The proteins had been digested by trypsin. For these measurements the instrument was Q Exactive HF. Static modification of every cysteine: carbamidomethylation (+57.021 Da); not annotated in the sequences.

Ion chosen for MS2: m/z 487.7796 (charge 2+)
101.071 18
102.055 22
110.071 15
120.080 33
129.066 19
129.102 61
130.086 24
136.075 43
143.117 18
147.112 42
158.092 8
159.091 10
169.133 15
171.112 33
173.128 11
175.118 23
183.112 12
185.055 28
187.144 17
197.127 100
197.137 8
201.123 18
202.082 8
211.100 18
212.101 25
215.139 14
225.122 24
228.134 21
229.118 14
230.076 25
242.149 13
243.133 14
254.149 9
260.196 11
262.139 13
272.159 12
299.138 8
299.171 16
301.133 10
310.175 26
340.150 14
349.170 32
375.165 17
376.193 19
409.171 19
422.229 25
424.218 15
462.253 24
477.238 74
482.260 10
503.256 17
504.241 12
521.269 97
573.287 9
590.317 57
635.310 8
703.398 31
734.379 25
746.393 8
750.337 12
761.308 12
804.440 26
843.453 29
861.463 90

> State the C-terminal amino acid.
Lysine [K].

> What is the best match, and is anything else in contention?
IGTLQISDK, 99%

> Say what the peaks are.
101.071	Imm-Q
129.102	y1-H2O+
130.086	y1-NH3+
143.117	a2+
147.112	y1+
171.112	b2+
254.149	b3-H2O+
262.139	y2+
272.159	b3+
349.170	y3+
422.229	y8-H2O++
462.253	y4+
573.287	y5-NH3+
590.317	y5+
703.398	y6+
804.440	y7+
843.453	y8-H2O+
861.463	y8+

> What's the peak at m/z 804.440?
The ion at m/z 804.440 is y7+, corresponding to the last 7 residues (TLQISDK), charge 1+.

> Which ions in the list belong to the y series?
y1, y2, y3, y4, y5, y6, y7 and y8.